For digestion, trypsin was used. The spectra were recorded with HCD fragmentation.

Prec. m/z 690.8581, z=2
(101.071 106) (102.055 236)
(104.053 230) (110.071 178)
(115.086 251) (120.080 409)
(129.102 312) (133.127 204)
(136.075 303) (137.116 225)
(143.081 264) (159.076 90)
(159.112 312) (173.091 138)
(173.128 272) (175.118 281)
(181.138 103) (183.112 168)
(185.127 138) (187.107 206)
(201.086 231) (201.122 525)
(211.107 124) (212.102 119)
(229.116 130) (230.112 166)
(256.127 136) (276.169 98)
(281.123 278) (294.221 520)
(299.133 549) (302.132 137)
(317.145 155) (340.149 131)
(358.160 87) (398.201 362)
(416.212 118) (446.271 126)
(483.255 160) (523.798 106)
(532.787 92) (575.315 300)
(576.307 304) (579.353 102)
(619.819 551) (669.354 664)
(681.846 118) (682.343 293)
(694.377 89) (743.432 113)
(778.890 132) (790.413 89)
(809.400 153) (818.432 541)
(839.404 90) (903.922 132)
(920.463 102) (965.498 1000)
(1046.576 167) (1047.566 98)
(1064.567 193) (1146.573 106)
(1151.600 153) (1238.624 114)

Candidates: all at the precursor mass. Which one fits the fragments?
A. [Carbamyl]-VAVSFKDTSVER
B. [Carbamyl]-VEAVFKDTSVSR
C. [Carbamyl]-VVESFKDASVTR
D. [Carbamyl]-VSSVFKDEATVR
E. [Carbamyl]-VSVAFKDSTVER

It is D, [Carbamyl]-VSSVFKDEATVR.

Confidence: 99%
Assigned peaks: y1 (175.118) | y4 (446.271) | y5 (575.315) | y7 (818.432) | y8 (965.498) | y8(2+) (483.255) | y9 (1064.567) | y9(2+) (532.787) | y10 (1151.600) | y10(2+) (576.307) | y11 (1238.624) | y11(2+) (619.819) | b1 (143.081) | b2 (230.112) | b3 (317.145) | b4 (416.212) | b2-H2O (212.102) | b3-H2O (299.133) | b4-H2O (398.201) | a1 (115.086) | prec-H2O(2+) (681.846) | prec-NH3(2+) (682.343) | int. SV-CO (159.112) | int. AT (173.091) | int. TV-CO (173.128) | int. TV-H2O (183.112) | int. SV (187.107) | int. EA (201.086) | int. TV (201.122) | int. FK (276.169) | int. EAT (302.132) | immonium E (102.055) | immonium F (120.080)